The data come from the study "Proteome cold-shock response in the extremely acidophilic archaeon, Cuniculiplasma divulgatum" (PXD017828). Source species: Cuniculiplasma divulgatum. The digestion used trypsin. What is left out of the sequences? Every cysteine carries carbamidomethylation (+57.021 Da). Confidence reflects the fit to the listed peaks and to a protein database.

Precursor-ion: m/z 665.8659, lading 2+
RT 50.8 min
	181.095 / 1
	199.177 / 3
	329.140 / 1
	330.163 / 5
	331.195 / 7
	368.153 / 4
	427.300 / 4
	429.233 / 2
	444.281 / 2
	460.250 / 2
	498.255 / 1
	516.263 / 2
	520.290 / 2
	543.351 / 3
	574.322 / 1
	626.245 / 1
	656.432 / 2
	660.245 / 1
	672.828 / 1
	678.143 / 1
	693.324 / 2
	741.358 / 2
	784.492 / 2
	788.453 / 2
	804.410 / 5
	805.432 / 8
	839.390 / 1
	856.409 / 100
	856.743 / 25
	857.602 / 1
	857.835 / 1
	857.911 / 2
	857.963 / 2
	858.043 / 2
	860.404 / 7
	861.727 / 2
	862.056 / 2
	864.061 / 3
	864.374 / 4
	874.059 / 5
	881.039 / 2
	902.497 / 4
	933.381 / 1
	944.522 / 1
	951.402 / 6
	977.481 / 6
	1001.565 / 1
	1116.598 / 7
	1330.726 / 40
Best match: TLDVNLTAEQVK, 90%
Modified residues: none; Precursor mass error: +2.4 ppm; Cleavages seen: 5 of 11; Precursor neutral mass: 1329.717 Da; Order not fixed by the main ion series: T1-L2, L6-T7, A8-K12
Interpreted peaks: y_5 at 574.322, y_7 +LT at 788.453, y_8 +N at 902.497, y_9 +V at 1001.565, y_10 +D at 1116.598, b_3 +TLD at 330.163, b_4 +V at 429.233, parent at 1330.726